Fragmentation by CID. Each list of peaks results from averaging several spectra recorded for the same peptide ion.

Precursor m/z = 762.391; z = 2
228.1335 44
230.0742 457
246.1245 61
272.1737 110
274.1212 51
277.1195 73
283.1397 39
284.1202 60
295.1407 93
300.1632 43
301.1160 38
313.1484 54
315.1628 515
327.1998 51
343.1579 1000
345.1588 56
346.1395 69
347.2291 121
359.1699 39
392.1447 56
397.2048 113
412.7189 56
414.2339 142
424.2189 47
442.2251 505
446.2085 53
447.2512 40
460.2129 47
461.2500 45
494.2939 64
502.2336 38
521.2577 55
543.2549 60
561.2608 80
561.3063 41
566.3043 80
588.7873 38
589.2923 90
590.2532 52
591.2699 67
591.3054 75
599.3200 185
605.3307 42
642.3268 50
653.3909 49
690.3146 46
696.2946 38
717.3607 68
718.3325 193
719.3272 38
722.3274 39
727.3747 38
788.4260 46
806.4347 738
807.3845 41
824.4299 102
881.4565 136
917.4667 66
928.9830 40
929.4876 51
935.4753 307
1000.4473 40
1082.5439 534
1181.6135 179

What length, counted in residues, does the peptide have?
Residue count: 14.

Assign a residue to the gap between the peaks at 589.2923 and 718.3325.
Gap: 129.0402 | Match: glutamate (E) | Residue mass: 129.0426

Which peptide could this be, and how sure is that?
DGGLVFEPSQFTVK
Posterior probability: 0.99

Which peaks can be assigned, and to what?
internal GGL = 228.1335; b3+ = 230.0742; internal FE = 277.1195; internal PSQ-H2O = 295.1407; internal PSQ = 313.1484; a4+ = 315.1628; internal GGLV = 327.1998; b4+ = 343.1579; y3+ = 347.2291; a5+ = 414.2339; b5-H2O+ = 424.2189; b5+ = 442.2251; internal PSQF = 460.2129; y4+ = 494.2939; internal PSQFT = 561.2608; a6+ = 561.3063; b6+ = 589.2923; y10++ = 591.3054; y5-NH3+ = 605.3307; b7+ = 718.3325; b7+ 13C = 719.3272; y7-H2O+ = 788.4260; y7+ = 806.4347; y8-H2O+ = 917.4667; y8+ = 935.4753; y9+ = 1082.5439; y10+ = 1181.6135